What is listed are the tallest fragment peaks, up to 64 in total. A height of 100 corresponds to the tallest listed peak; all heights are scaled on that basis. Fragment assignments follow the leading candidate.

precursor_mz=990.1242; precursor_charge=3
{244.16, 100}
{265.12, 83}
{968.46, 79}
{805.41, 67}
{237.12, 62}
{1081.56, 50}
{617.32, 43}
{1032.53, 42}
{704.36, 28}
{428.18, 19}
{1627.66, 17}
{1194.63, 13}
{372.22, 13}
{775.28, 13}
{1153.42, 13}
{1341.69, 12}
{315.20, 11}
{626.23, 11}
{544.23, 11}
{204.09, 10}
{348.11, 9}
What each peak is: y2 244.16, y3 315.20, y4 372.22, y7 617.32, y8 704.36, y9 805.41, y10 968.46, y11 1081.56, y12 1194.63, y13 1341.69, b2 265.12, b3 428.18, b6 775.28, b14 1627.66, a2 237.12, internal-PC(mmts)T 348.11
Likeliest peptide: TYYPC(mmts)TPVDSEDPLFLLYTSGSTGAPK
Reliability: 0.99
Competing matches: none
PTMs: methylthio (MMTS) blocking on C5; Monoisotopic mass: 2967.3558 Da; Precursor mass error: -1.7 ppm; Intensity explained: 88%; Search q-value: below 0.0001; Source protein: Acetyl-coenzyme A synthetase 1 (ACS1, Q01574); Residues: 302-328; Precursor neutral mass: 2967.351 Da; Stretches of unproven order: T1-Y2, P4-T6, P7-L14, G21-T23, P26-K27

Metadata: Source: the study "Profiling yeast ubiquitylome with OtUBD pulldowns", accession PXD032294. Taxon: Saccharomyces cerevisiae. The sample: material: whole cell lysate, affinity pulldown eluate; medium: YPD; time: mid-exponential phase. Proteins were cut into peptides with trypsin. The experiment used Q Exactive as its mass spectrometer.